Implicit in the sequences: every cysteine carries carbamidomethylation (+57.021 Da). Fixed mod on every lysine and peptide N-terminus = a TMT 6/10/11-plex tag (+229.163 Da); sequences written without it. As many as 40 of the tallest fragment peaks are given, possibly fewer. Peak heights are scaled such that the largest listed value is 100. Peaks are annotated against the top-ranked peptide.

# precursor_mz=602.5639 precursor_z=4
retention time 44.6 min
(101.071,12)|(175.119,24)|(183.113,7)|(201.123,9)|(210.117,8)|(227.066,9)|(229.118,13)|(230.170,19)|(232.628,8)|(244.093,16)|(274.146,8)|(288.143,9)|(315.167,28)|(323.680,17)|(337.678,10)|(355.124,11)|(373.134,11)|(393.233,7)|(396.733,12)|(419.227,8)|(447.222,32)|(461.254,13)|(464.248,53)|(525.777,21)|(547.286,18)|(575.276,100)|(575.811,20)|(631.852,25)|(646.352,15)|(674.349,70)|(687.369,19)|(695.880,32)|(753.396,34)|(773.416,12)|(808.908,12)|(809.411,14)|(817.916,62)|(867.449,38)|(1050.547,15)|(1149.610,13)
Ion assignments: 101.071 (Q immonium); 175.119 (y1); 201.123 (internal VE-28); 229.118 (internal VE); 230.170 (whole tag); 244.093 (internal DQ); 355.124 (internal EDQ-18); 373.134 (internal EDQ); 396.733 (y4(2+)); 419.227 (a2); 447.222 (b2); 461.254 (y5(2+)); 525.777 (y6(2+)); 547.286 (a3); 575.276 (b3); 631.852 (y8(2+)); 646.352 (a4); 674.349 (b4); 687.369 (y9-17(2+)); 695.880 (y9(2+)); 753.396 (y10(2+)); 773.416 (b5); 808.908 (y11-18(2+)); 809.411 (y11-18(2+) isotope); 817.916 (y11(2+)); 867.449 (y12(2+)); 1050.547 (y6); 1149.610 (y7)
Rank 1: GCQVVEDQLVEEMKER 0.99
Modifications: only the fixed ones | Mass error: -1.0 ppm | Explained intensity: 79% | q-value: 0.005 | Protein: glutamate dehydrogenase [NAD(P)(+)] (G3M5H4) | Precursor neutral mass: 2406.226 Da | Residues whose order the peaks leave open: G1-C2, M13-E15

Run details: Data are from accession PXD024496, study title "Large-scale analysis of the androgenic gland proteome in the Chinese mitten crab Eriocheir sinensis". Sample: Eriocheir sinensis. Experimental condition: material: androgenic gland. Proteolytic enzyme: trypsin. Acquired on Q Exactive HF with HCD.